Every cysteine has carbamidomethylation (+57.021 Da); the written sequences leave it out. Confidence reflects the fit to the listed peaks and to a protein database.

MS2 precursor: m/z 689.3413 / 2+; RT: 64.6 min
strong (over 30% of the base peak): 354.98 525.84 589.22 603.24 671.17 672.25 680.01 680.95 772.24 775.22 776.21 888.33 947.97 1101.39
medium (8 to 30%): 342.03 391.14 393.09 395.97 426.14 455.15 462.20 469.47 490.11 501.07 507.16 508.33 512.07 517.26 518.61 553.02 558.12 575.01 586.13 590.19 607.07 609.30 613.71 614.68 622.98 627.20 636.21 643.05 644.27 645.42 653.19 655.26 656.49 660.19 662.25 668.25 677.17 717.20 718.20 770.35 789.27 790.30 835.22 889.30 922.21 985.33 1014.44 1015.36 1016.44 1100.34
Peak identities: 391.14 b3, 393.09 y3, 462.20 a4, 490.11 b4, 586.13 b5-NH3, 589.22 y5, 590.19 y5 M+1, 603.24 b5, 660.19 b6, 680.01 parent-H2O 2+, 718.20 y6, 772.24 b7-NH3, 775.22 y7, 776.21 y7 M+1, 789.27 b7, 888.33 y8, 889.30 y8 M+1, 985.33 b9, 1100.34 b10, 1101.39 y10
Best match: IM[Dioxidation]NVLGEPVDMK - 0.90
Precursor error: +0.1 ppm
Bonds covered: 8 of 11
Protein match: ATP synthase subunit beta (atpD, P0ABB6)
Protein positions: 88-99

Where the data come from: organism=Escherichia coli. Experimental condition: method: C18 nanoLC, Orbitrap Fusion Lumos, positive mode, DDA CID. Protein digestion was performed with trypsin. Fragmentation type: CID. Expect fragment mass errors of up to 0.5 m/z.